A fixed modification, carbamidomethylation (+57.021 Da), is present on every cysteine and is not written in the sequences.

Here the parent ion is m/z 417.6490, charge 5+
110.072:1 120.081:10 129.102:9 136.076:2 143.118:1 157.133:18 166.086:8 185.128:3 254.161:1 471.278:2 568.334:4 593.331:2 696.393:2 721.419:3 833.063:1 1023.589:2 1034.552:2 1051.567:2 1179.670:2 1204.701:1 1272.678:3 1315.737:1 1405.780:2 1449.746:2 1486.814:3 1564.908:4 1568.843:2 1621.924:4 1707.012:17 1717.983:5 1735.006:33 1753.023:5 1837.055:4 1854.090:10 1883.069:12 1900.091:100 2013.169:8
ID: ALPRWKQQNLKKEKGLF
Certainty: very likely
Elemental formula: C97H158N28O23; Monoisotopic mass: 2083.2055 Da; Explained intensity: 60%; Bonds covered: 6 of 16; Source protein: Villin-1 (VIL1, P09327); Location: 811-827; Residues whose order the peaks leave open: P3-Q7, Q8-K11, E13-L16
Ions assigned:
1900.091 → y15
157.133 → a2
1883.069 → y15-NH3
120.081 → imm. F
166.086 → y1
2013.169 → y16
568.334 → int. PRWK
185.128 → b2
721.419 → y6
471.278 → int. RWK
593.331 → y5
696.393 → int. PRWKQ
254.161 → int. PR
1315.737 → y11-NH3
1204.701 → y10

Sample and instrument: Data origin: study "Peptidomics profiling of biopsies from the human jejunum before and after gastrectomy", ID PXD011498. Sample organism: Homo sapiens. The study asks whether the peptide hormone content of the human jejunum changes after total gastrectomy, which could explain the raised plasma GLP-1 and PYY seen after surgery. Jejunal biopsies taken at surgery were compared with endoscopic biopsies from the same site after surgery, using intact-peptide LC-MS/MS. Recorded for this sample: material: jejunum biopsy tissue; extract: peptides, guanidine HCl homogenate, acetonitrile precipitation, HLB solid phase extraction, reduced and alkylated. Measurement was carried out with no protease digestion. Data acquired on Q Exactive.